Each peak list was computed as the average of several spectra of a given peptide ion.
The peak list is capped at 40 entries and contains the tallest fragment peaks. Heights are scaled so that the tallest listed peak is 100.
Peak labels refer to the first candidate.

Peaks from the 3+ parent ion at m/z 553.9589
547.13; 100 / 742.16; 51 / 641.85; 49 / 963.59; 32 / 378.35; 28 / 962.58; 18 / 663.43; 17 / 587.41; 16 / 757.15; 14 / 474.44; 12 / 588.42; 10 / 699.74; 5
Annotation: 378.35 is y2, 641.85 is b11++
Suggested sequence: [iTRAQ4plex]-YPGGAFDPLGYSK[iTRAQ4plex], low, 60%; another sequence or form, low, 40%

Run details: Sample origin: Arabidopsis thaliana. Peptides were fragmented with CID. Expect fragment mass errors of up to 0.5 m/z.